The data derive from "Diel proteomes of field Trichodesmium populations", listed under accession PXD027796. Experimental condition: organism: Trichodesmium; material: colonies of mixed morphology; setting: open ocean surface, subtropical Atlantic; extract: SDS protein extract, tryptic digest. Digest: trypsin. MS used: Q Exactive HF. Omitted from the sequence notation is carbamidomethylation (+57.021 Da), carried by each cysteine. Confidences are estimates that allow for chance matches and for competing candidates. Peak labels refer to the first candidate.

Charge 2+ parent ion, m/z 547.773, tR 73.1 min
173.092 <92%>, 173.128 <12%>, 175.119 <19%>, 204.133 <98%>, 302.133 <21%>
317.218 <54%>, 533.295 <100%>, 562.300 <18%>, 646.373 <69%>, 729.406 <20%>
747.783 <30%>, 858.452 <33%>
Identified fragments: 204.13 y2 +GK, 317.22 y3 +L, 533.30 y5 +SE, 646.37 y6 +L, 173.09 b2 +TA, 302.13 b3 +E, 858.45 y8-CH4SO
Peptide: TAEM[Oxidation]LSELGK
Match confidence: 0.99
Close rivals: nothing close
Modified residues: oxidation on M4; Formula: C45H79N11O18S; Monoisotopic mass: 1093.5325 Da; Bond coverage: 6 of 9; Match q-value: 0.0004; Residues whose order the peaks leave open: T1-A2, S6-E7, G9-K10